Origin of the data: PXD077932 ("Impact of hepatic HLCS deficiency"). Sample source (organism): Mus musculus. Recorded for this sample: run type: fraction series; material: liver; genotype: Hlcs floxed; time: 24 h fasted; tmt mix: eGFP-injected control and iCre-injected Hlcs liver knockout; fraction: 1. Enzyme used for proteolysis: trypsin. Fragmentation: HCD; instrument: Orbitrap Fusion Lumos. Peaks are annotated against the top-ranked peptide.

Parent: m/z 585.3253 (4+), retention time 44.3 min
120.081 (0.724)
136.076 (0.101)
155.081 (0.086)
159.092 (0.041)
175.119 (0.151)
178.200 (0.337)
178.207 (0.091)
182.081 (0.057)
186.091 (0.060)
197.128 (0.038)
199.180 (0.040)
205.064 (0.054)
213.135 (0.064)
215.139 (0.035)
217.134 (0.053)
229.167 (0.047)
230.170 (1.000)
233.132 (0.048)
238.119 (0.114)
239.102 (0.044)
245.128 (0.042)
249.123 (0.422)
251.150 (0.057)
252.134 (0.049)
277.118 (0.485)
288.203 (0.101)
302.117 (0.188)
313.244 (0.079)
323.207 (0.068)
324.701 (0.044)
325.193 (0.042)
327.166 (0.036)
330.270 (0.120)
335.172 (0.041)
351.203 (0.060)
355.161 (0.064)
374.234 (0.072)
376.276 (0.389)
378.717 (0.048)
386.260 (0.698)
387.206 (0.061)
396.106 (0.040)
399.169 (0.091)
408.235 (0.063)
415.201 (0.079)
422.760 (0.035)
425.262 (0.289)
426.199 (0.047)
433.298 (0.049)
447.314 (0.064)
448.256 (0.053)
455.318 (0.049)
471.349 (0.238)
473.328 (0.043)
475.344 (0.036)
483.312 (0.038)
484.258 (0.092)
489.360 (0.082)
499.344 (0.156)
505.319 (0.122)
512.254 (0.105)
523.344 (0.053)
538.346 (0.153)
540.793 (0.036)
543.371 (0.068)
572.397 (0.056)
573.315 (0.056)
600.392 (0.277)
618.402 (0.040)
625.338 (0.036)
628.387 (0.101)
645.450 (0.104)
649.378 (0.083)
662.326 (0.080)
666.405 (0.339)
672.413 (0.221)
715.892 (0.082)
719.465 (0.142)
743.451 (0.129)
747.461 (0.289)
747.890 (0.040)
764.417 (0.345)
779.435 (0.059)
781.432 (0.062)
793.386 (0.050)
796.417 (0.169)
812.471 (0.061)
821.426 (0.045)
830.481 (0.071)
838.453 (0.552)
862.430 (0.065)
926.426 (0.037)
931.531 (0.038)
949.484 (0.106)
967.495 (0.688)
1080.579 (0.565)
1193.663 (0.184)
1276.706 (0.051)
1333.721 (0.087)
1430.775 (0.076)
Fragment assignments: [(120.081, "imm(F)"), (155.081, "int. PG"), (175.119, "y1"), (205.064, "int. GM[Oxidation]"), (213.135, "y3(2+)"), (230.170, "whole tag"), (249.123, "a2"), (251.150, "int. LH"), (252.134, "int. PPG"), (277.118, "b2"), (288.203, "y2"), (302.117, "int. PGM[Oxidation]"), (325.193, "y5-17(2+)"), (374.234, "b4(2+)"), (399.169, "int. PPGM[Oxidation]"), (408.235, "y3-17"), (415.201, "int. PGM[Oxidation]I"), (422.760, "b5(2+)"), (425.262, "y3"), (455.318, "int. K[TMT6plex]P"), (471.349, "int. IK[TMT6plex]"), (512.254, "int. PPGM[Oxidation]I"), (538.346, "y4"), (540.793, "y9(2+)"), (573.315, "b8(2+)"), (600.392, "int. EIK[TMT6plex]"), (625.338, "int. PPGM[Oxidation]II"), (649.378, "y5-17"), (666.405, "y5"), (715.892, "y13-64(2+)"), (719.465, "a4"), (747.461, "b4"), (747.890, "y13(2+)"), (764.417, "y14-64(2+)"), (779.435, "b12(2+)"), (781.432, "y6"), (796.417, "y14(2+)"), (821.426, "y7-17"), (838.453, "y7"), (949.484, "y8-18"), (967.495, "y8"), (1080.579, "y9"), (1193.663, "y10"), (1276.706, "y11-64"), (1333.721, "y12-64"), (1430.775, "y13-64")]
Interpretation: FEIK[TMT6plex]PPGM[Oxidation]IIEGDQLHIR, moderate; else FEIK[TMT6plex]PP[Oxidation]GMIIEGDQLHIR, very low
Neutral mass: 2337.272 Da